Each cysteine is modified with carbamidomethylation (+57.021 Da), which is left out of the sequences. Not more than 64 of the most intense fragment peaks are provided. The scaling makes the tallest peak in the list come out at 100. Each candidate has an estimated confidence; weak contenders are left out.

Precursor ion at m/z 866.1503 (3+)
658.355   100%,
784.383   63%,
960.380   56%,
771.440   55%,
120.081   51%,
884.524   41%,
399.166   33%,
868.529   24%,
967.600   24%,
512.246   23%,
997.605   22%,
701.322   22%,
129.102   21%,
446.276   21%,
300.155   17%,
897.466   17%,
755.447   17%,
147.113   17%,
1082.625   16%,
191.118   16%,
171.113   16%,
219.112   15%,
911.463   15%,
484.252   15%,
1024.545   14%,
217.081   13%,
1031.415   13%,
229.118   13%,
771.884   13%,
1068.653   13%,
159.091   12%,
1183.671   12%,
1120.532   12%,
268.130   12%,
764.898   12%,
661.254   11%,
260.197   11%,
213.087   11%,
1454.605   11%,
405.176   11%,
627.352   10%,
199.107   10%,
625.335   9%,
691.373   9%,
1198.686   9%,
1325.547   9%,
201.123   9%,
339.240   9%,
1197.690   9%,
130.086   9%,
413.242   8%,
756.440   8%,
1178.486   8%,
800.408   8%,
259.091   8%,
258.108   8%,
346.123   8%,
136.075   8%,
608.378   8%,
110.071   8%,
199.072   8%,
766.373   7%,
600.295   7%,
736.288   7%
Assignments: 147.11 y1 +K, 260.20 y2 +L, 446.28 y3 +W, 658.36 y5 +PD, 771.44 y6 +L, 884.52 y7 +L, 997.61 y8 +L, 1068.65 y9 +A, 1197.69 y10 +E, 339.24 b3 +KPL, 608.38 b6 +PTA, 755.45 b7 +F, 868.53 b8 +L, 967.60 b9 +V, 1082.63 b10 +D, 1183.67 b11 +T, 764.90 b14^2 +SEE, 129.10 y1-18, 130.09 y1-17, 691.37 b13-18^2, 171.11 int(PT-28), 191.12 int(AF-28), 199.07 int(DT-18), 199.11 int(PT), 213.09 int(PD), 217.08 int(DT), 219.11 int(AF), 259.09 int(EE), 346.12 int(SEE), 399.17 int(PDW), 512.25 int(LPDW), 627.35 int(PLPTAF), 120.08 imm(F), 159.09 imm(W), 1198.69 y10 M+1
Suggested sequence: KPLPTAFLVDTSEEALLLPDWLK
Estimated probability: 99%
Modified residues: none; Elemental formula: C123H194N26O35; Mass error: +3.5 ppm; Cleavages seen: 16 of 22; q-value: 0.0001; Precursor neutral mass: 2595.429 Da; Residues the ladder does not order: K1-L3, P4-A6, S12-E13, P19-D20
Apparently also in the isolation window: HTDSLFPILLQTLSDESDEVVLK [z=3] - 701.32 b6, 911.46 b8, 1024.55 b9, 1120.53 y10

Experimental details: The sample was taken from Mus musculus. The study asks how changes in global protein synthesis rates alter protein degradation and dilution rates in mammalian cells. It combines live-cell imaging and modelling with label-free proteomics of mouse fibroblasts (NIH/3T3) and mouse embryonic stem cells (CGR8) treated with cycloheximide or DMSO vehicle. Protein digestion was performed with trypsin. Data were collected with HCD fragmentation on Orbitrap Exploris 480.